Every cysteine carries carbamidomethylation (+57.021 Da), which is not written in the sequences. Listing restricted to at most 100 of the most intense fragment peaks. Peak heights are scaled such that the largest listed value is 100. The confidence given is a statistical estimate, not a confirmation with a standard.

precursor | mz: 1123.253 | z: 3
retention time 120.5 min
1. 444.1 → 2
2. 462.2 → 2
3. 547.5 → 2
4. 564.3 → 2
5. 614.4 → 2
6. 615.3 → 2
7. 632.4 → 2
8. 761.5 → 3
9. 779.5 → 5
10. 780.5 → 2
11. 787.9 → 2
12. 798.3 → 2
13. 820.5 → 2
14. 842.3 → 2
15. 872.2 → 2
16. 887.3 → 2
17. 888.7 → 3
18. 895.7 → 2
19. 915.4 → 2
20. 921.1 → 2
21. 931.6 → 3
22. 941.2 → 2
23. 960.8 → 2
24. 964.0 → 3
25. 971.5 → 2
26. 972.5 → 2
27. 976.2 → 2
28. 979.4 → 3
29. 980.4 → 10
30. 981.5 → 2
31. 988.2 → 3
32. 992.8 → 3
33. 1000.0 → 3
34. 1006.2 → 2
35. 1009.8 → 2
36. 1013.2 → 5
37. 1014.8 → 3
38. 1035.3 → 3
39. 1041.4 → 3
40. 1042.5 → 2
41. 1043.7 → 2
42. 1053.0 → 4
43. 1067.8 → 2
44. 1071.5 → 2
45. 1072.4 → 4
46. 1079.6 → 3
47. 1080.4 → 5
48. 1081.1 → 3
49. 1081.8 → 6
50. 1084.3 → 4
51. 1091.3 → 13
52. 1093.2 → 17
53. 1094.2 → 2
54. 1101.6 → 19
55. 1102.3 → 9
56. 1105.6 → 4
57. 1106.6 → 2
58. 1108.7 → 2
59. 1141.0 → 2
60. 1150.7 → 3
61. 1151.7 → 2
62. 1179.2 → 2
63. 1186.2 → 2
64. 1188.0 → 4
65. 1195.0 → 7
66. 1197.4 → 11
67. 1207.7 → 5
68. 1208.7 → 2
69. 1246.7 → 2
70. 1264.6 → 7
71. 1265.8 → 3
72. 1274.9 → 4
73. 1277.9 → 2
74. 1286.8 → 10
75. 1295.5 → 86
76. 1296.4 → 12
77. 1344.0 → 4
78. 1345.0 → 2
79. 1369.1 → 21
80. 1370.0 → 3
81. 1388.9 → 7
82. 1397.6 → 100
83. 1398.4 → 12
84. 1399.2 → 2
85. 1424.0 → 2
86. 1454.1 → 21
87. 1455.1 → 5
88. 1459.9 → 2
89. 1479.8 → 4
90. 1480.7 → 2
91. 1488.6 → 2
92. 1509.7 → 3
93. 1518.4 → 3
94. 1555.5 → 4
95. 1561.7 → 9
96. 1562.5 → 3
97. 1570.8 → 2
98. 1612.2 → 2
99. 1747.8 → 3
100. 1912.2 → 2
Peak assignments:
b4 462.2
b7 779.5
b7 isotope 780.5
b16^2+ 888.7
y8 980.4
y8 isotope 981.5
y20^2+ 1013.2
y21^2+ 1091.3
y9 1093.2
y9 isotope 1094.2
y10 1150.7
y10 isotope 1151.7
y23^2+ 1197.4
y11 1207.7
y11 isotope 1208.7
y12 1264.6
b25^2+ 1274.9
y25^2+ 1295.5
b12 1344.0
b12 isotope 1345.0
y26^2+ 1369.1
y27^2+ 1397.6
y28^2+ 1454.1
y15 1479.8
y15 isotope 1480.7
y30^2+ 1561.7
Peptide: FVSQIGFPVIVRPAYTLGGTGGGICSNETELK - very high
Mods: only the fixed ones; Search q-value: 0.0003; Observed mass: 3366.737 Da

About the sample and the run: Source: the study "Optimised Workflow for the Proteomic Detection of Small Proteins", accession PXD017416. Origin (species): Bacillus subtilis subsp. subtilis str. 168. Sample conditions: strain: 168 trp+; material: cells; extract: Lys-C digest; method: LTQ Orbitrap Elite, CID. Precursors were fragmented using CID. Expect fragment mass errors of up to 0.5 m/z.